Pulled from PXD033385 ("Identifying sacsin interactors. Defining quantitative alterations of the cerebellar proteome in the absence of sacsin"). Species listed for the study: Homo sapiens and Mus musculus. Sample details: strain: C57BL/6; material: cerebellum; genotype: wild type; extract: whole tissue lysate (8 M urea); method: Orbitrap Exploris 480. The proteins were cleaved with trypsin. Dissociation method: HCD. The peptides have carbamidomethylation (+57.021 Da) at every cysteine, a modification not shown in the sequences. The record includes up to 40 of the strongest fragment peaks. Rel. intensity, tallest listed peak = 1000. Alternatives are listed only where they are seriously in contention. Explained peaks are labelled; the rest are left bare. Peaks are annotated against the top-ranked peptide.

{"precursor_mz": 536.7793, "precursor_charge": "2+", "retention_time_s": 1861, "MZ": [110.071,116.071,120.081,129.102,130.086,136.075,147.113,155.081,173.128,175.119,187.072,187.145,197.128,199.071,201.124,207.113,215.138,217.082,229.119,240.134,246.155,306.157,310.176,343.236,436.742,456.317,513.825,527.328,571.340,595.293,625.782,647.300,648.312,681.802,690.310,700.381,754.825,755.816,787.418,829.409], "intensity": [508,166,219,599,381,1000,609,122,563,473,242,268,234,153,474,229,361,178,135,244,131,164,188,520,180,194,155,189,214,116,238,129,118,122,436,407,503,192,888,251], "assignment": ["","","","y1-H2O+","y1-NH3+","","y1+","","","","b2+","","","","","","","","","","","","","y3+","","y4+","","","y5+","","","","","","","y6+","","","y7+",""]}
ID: EGVSEDLPVK - 0.99
Monoisotopic mass: 1071.5448 Da
Cleavages seen: 7 of 9
Neutral mass: 1071.544 Da